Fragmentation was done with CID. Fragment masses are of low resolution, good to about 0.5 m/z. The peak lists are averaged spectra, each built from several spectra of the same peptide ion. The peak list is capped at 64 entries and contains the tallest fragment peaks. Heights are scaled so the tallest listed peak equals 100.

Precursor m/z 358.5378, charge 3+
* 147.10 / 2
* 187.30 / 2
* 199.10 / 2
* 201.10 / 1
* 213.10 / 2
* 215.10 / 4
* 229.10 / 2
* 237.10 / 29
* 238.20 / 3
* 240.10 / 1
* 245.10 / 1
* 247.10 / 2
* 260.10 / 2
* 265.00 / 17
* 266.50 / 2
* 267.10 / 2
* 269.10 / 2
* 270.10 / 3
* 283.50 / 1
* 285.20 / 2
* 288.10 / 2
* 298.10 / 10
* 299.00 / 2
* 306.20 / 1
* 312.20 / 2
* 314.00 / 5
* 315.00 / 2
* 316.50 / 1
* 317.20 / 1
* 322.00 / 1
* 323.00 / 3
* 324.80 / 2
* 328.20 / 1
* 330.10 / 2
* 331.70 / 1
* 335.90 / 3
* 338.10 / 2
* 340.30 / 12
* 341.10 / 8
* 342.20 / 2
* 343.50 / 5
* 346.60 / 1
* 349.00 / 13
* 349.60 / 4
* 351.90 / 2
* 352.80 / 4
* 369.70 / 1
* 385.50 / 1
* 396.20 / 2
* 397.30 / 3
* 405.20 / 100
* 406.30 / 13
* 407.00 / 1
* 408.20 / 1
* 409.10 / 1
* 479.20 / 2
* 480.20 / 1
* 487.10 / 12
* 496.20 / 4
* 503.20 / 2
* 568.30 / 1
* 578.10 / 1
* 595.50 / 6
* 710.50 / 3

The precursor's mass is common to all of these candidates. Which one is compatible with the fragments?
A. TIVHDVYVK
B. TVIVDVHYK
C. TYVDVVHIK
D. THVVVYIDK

The answer is C.

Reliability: 99%
Fragment ions: y3 397.30, y5 595.50, y5^2+ 298.10, y6 710.50, y7^2+ 405.20, y8^2+ 487.10, b4 479.20, a2 237.10